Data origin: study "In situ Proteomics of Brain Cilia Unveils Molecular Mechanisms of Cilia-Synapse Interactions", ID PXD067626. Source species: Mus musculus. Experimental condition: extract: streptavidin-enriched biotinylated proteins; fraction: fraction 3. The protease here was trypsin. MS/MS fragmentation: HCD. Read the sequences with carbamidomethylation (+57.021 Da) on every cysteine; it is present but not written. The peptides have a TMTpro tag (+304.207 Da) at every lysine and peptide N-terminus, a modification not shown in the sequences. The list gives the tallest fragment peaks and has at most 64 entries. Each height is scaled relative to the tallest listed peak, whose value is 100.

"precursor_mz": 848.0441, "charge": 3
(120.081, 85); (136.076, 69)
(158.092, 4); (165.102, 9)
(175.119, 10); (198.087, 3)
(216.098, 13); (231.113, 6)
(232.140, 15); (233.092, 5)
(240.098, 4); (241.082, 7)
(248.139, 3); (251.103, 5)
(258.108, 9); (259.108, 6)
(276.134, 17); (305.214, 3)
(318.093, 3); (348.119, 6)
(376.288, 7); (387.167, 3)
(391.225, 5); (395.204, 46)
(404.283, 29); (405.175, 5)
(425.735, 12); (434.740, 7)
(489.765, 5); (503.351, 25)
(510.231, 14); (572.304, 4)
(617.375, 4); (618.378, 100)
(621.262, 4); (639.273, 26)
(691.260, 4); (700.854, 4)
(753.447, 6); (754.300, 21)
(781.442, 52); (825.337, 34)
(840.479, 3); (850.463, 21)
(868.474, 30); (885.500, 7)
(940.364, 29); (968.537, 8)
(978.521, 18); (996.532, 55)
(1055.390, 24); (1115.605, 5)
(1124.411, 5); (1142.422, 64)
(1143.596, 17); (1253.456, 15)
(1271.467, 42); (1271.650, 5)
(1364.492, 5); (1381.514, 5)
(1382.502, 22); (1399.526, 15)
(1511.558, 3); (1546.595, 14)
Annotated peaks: 120.081 = Imm-F; 136.076 = Imm-Y; 158.092 = y1-NH3; 175.119 = y1; 198.087 = internal SQ-H2O; 216.098 = internal SQ; 232.140 = y2; 233.092 = internal YS-H2O; 240.098 = internal QE-H2O; 248.139 = internal QF-CO; 251.103 = internal YS; 258.108 = internal QE; 276.134 = internal QF; 305.214 = cleaved tag; 318.093 = internal SDD; 376.288 = a1; 387.167 = internal FQE-H2O; 395.204 = y3; 404.283 = b1; 405.175 = internal FQE; 503.351 = b2; 510.231 = y4; 618.378 = b3; 621.262 = y5-H2O; 639.273 = y5; 691.260 = y12-H2O^2+; 753.447 = a4; 754.300 = y6; 781.442 = b4; 825.337 = y7; 840.479 = a5; 850.463 = b5-H2O; 868.474 = b5; 940.364 = y8; 968.537 = a6; 978.521 = b6-H2O; 996.532 = b6; 1055.390 = y9; 1115.605 = a7; 1124.411 = y10-H2O; 1142.422 = y10; 1143.596 = b7; 1253.456 = y11-H2O; 1271.467 = y11; 1271.650 = b8; 1381.514 = y12-H2O; 1382.502 = y12-NH3; 1399.526 = y12; 1546.595 = y13
Sequence: VVDYSQFQESDDADEDYGR (confidence 0.99)
Modifications: only the fixed ones | Chemical formula: C102[13C]7H157N25[15N]2O43 | Theoretical neutral mass: 2541.1104 Da | Mass error: +0.0 ppm | Source protein: Nuclear ubiquitous casein and cyclin-dependent kinase substrate 1 (Nucks1, Q80XU3) | Protein positions: 10-28